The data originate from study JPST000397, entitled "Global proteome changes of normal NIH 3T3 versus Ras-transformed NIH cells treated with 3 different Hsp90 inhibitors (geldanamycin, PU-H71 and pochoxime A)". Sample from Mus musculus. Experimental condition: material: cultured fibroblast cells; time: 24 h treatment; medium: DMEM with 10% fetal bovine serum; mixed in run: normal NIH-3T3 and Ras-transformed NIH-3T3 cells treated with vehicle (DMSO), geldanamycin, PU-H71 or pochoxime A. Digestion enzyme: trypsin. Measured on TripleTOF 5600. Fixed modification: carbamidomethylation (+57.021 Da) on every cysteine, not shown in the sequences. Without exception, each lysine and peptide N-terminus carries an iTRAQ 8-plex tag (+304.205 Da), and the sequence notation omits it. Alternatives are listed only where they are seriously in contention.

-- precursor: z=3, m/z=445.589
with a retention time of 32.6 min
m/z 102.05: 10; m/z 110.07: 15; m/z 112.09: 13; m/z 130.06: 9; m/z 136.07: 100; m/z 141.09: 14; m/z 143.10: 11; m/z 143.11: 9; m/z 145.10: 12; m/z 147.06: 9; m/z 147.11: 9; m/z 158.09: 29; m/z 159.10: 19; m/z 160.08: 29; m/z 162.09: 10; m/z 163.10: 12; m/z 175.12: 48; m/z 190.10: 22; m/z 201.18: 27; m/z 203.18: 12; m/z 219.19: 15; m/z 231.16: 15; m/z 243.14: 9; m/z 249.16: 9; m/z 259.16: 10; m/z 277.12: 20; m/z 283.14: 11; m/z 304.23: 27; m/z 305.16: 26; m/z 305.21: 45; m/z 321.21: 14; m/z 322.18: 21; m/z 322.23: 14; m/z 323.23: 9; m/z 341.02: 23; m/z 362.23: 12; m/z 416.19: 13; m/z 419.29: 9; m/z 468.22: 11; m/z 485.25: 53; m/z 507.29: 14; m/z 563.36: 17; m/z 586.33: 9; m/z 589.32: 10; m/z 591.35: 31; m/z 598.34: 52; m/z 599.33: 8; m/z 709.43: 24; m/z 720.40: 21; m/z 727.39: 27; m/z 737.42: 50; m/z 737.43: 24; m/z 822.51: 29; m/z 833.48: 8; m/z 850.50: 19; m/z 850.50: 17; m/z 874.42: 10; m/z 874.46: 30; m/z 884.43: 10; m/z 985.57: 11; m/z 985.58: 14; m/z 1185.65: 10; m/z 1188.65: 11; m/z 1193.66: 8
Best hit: RFELYFR 99%
Modified residues: only the fixed ones; Molecular formula: C57[13C]7H95N16[15N]O14; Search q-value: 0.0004; Protein: DNA replication licensing factor MCM7 (Mcm7, Q61881); Protein's organism: Mus musculus; Residues whose order the peaks leave open: F2-E3
Peak annotations:
- 112.09: Imm-R-NH3
- 136.07: Imm-Y
- 158.09: y1-NH3
- 175.12: y1
- 231.16: b1(2+)
- 277.12: internal FE
- 305.16: y2-NH3
- 322.18: y2
- 468.22: y3-NH3
- 485.25: y3
- 507.29: b5(2+)
- 591.35: b2-NH3
- 598.34: y4
- 709.43: a3
- 720.40: b3-NH3
- 737.42: b3
- 822.51: a4
- 833.48: b4-NH3
- 850.50: b4